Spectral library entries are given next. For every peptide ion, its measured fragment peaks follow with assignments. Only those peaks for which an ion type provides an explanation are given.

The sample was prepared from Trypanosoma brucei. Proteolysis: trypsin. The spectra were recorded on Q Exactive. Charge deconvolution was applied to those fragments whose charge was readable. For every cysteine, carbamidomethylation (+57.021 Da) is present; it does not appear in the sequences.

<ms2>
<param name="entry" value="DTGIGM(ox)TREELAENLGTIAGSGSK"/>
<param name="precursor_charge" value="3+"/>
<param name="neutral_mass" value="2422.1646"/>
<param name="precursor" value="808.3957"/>
<x>102.06 104.05 129.10 130.09 147.11 189.09 199.07 228.13 234.14 256.09 274.10 291.17 359.19 387.19 435.22 506.26 619.34 720.39 759.40 777.41 1018.99 1106.47 1133.57 1219.55 1290.59 1646.76</x>
<rel_int>0.11 0.11 0.36 0.16 0.23 0.16 0.13 0.12 0.08 0.24 0.15 0.05 0.11 0.05 0.19 0.39 0.07 0.13 0.08 1.00 0.13 0.16 0.05 0.07 0.11 0.08</rel_int>
<assignment>"imm. E" "imm. M" "y1-H2O+" "y1-NH3+" "y1+" "a2+" "b2-H2O+" "internal GIG" "y2+" "b3-H2O+" "b3+" "y3+" "a4+" "b4+" "y5+" "y6+" "y7+" "y8+" "y9-H2O+" "y9+" "y20++" "b10+" "y12+" "b11+" "b12+" "b15+"</assignment>
</ms2>
Match probability: 99%